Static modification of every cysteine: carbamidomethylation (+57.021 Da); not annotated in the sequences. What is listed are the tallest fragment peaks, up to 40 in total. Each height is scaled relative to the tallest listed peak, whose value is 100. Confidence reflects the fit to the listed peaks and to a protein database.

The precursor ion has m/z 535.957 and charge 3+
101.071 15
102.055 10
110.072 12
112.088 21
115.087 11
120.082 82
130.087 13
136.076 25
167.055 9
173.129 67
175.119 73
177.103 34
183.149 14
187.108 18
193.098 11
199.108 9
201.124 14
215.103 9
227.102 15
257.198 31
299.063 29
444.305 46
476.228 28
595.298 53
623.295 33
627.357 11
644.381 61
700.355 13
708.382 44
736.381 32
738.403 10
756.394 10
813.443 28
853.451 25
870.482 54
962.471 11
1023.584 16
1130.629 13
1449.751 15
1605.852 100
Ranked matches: {"GFRDFLPEAEIRR": "secure, 99%"}
Modified residues: none
Protein: Histidine--tRNA ligase (hisS, A0AAE6M688)
Protein positions: 12-24
Order not shown by the fragments: G1-D4, P7-E8, A9-E10, I11-R12
Fragment assignments: {"immonium E": 102.055, "immonium R-NH3": 112.088, "immonium F": 120.082, "y1": 175.119, "a2": 177.103, "int. PE-CO": 199.108, "int. PE": 227.102, "y3": 444.305, "b4": 476.228, "a5": 595.298, "b5": 623.295, "y5-NH3": 627.357, "y5": 644.381, "a6": 708.382, "b6": 736.381, "y6-NH3": 756.394, "y7-NH3": 853.451, "y7": 870.482, "b8": 962.471, "y9": 1130.629, "prec": 1605.852}

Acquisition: Sample details: material: cell pellet. Digest: trypsin. The measurements were made on Q Exactive.